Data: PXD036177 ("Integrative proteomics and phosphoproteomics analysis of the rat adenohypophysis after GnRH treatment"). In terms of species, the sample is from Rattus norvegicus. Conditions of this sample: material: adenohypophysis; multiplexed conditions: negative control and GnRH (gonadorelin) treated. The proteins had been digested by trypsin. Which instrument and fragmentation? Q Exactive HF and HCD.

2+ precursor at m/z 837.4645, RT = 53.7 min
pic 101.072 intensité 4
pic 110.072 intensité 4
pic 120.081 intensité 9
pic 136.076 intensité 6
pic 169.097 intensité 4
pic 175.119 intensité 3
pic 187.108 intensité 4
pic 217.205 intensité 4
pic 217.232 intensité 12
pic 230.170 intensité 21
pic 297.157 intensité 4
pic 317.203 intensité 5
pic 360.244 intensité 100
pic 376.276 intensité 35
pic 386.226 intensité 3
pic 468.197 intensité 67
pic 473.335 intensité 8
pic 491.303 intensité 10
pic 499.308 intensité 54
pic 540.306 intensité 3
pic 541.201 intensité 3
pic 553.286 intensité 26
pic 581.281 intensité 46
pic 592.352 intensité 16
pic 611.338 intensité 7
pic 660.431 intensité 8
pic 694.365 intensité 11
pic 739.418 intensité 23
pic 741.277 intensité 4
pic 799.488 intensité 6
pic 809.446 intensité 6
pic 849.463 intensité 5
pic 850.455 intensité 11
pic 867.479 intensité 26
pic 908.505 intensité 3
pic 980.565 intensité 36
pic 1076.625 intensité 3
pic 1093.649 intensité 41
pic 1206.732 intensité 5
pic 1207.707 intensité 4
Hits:
  [TMT6plex]-SC[Trioxidation]LLLQFTDK[TMT6plex] [0.90]
Elemental formula: C68[13C]8H126N14[15N]2O23S | Calculated monoisotopic mass: 1672.9112 Da | Bond coverage: 9 of 9 | Neutral mass: 1672.914 Da
Ions assigned:
imm. Q	101.072
imm. F	120.081
whole tag	230.170
b1	317.203
y1	376.276
b2	468.197
y2	491.303
a3	553.286
b3	581.281
y3	592.352
b4	694.365
y4	739.418
y5-18	849.463
y5-17	850.455
y5	867.479
y6	980.565
y7-17	1076.625
y7	1093.649
y8	1206.732